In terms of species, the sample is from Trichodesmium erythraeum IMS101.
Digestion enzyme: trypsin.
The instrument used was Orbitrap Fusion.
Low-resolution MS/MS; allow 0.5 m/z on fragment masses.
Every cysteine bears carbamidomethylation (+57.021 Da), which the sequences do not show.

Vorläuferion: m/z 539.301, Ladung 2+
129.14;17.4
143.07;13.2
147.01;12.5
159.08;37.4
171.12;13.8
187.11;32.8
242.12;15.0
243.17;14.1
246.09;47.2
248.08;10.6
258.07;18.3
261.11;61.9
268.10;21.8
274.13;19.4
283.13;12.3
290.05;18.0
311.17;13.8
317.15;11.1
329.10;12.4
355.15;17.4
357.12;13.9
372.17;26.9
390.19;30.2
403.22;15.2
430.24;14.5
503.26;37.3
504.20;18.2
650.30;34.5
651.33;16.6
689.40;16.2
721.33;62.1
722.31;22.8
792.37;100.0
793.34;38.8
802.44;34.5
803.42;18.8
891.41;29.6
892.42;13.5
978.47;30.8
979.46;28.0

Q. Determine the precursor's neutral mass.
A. Multiplying (m/z − 1.00728) by 2 gives a neutral mass of 1076.587 Da.

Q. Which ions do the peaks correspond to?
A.
- 147.01: y1 +K
- 261.11: y2 +N
- 390.19: y3 +E
- 503.26: y4 +L
- 650.30: y5 +F
- 721.33: y6 +A
- 792.37: y7 +A
- 891.41: y8 +V
- 978.47: y9 +S
- 187.11: b2 +VS
- 357.12: b4 +VA
- 129.14: y1-H2O
- 372.17: y3-H2O
- 268.10: b3-H2O
- 159.08: a2
- 258.07: a3
- 329.10: a4
- 651.33: y5 M+1
- 722.31: y6 M+1
- 793.34: y7 M+1
- 892.42: y8 M+1

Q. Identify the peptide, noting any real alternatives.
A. VSVAAFLENK, 99%

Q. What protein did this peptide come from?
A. Uncharacterized protein (Tery_0107, Q11A68), residues 54 to 63.

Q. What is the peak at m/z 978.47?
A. Ion y9 is the peak at m/z 978.47: the last 9 residues (SVAAFLENK), charge 1+.

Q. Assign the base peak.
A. Assignment for m/z 792.37: y7, i.e. the last 7 residues (AAFLENK), charge 1+.